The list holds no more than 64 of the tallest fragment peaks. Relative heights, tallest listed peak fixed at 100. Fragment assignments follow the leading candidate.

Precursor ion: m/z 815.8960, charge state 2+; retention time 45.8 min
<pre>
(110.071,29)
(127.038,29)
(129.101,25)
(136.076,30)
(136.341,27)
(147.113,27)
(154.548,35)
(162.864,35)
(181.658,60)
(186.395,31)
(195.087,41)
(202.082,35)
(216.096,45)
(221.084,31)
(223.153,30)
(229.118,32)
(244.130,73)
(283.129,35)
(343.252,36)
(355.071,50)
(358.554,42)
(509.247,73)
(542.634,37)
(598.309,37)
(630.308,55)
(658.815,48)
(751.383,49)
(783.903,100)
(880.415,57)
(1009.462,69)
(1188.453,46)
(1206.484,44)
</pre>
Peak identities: imm. H at 110.071, y1-H2O at 129.101, y1 at 147.113, b2 at 216.096, b5 at 509.247, y13-CH4SO²⁺ at 598.309, y13²⁺ at 630.308, y14²⁺ at 658.815, b7 at 751.383, y10 at 880.415, y11 at 1009.462
Rank 1: TNVGHLESAAGAASM[Oxidation]AK
ID confidence: 0.90
Also possible: nothing close
Mods: oxidation on M15; Formula: C66H111N21O25S; Protein match: Polyketide synthase Pks13 (pks13, I6X8D2); Position in protein: 459-475; Measured neutral mass: 1629.777 Da; Residues whose order the peaks leave open: T1-N2, S8-A16

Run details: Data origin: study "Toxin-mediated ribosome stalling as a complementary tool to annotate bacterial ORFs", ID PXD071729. In terms of species, the sample is from Mycobacterium tuberculosis H37Rv. Cleavage enzyme: trypsin. Mass spectrometer used: Orbitrap Eclipse.